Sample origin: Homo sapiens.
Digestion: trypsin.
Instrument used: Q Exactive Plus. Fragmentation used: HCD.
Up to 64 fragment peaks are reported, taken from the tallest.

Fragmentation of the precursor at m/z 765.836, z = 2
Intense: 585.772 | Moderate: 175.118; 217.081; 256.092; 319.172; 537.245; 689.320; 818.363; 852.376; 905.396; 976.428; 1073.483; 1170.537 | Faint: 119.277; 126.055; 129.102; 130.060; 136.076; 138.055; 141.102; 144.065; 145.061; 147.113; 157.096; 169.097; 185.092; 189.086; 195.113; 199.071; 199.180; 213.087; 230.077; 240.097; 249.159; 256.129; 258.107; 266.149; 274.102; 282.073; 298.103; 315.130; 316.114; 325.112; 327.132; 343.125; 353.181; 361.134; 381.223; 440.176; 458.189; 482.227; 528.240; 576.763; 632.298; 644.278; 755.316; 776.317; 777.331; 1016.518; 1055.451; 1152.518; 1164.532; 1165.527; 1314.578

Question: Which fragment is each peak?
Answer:
175.118 → y1+
319.172 → y3+
632.298 → y6+
689.320 → y7+
818.363 → y8+
905.396 → y9+
976.428 → y10+
1073.483 → y11+
537.245 → y11++
1170.537 → y12+
585.772 → y12++
1314.578 → y14+
217.081 → b2+
274.102 → b3+
361.134 → b4+
458.189 → b5+
528.240 → y11-H2O++
1152.518 → y12-H2O+
576.763 → y12-H2O++
199.071 → b2-H2O+
256.092 → b3-H2O+
343.125 → b4-H2O+
440.176 → b5-H2O+
189.086 → a2+
141.102 → int PA-CO
145.061 → int GS
157.096 → int SP-CO
169.097 → int PA
185.092 → int SP
195.113 → int PP
256.129 → int PAS
266.149 → int PPA
353.181 → int SPPA
482.227 → int PPASE

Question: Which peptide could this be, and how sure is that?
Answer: DTGSPPASEGPTDGSR
Certainty: 99%

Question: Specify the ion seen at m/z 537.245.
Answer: Peak at m/z 537.245, assigned y11++: the last 11 residues (PASEGPTDGSR), charge 2+.

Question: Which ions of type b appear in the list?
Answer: b2, b3, b4 and b5.